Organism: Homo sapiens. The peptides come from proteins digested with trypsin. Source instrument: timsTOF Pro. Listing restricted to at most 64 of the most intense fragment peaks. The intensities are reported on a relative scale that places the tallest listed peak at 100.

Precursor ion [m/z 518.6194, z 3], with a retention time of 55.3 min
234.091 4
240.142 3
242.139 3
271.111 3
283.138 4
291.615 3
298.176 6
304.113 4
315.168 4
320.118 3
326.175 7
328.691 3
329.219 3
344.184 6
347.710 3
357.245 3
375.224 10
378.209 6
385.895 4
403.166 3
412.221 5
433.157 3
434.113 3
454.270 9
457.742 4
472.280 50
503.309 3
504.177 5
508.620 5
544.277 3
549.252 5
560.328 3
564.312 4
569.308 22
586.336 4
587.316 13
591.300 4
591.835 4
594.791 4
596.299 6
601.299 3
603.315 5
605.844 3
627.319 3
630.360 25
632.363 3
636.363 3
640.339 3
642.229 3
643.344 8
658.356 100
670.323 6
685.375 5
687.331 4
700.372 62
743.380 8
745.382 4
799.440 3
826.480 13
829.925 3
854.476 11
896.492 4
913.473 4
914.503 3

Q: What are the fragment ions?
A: y3 +DLK at 375.224, y4 +P at 472.280, y5 +M at 603.315, y6 +P at 700.372, y7 +V at 799.440, y8 +P at 896.492, b5 at 587.316, b6 +A at 658.356, b7^2 +P at 378.209, b8 +V at 854.476, y4-18 at 454.270, b5-18 at 569.308, b6-18 at 640.339, a6 at 630.360, a8 at 826.480, internal LQ(deam)T at 344.184

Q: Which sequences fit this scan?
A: SRLQ(deam)TAPVPMPDLK
Conf.: fairly confident, 95%
Competing matches: nothing close